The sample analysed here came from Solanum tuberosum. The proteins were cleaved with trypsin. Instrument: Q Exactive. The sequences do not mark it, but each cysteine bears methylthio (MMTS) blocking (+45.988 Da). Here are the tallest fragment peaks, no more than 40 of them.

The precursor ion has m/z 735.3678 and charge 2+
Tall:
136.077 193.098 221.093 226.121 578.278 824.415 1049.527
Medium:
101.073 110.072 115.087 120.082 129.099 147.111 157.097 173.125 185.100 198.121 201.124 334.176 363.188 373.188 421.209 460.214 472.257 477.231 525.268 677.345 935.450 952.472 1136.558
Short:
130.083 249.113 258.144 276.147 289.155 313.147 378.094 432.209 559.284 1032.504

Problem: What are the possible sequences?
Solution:
1. GYISPQFVTNSEK | 0.99

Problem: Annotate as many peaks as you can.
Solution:
- 193.10: a2+
- 221.09: b2+
- 1049.53: y9+
- 824.42: y7+
- 578.28: y5+
- 226.12: PQ internal
- 136.08: imm(Y)
- 201.12: IS internal
- 1136.56: y10+
- 677.35: y6+
- 334.18: b3+
- 373.19: PQF internal
- 525.27: y9++
- 421.21: b4+
- 477.23: y4+
- 952.47: y8+
- 147.11: y1+
- 935.45: y8-NH3+
- 363.19: y3+
- 472.26: PQFV internal
- 120.08: imm(F)
- 1032.50: y9-NH3+
- 258.14: y2-H2O+

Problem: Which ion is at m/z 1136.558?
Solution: For m/z 1136.558, the assignment is y10+: the last 10 residues (SPQFVTNSEK), charge 1+.

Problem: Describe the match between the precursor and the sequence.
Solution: The calculated value is m/z 735.3672, and the resulting error is +0.8 ppm.

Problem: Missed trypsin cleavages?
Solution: Missed cleavages: none.

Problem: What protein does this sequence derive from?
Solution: RuBisCO large subunit-binding protein subunit alpha, chloroplastic (KY290_008546, A0ABQ7WAV8), residues 244 to 256 (shared; other genes: 1).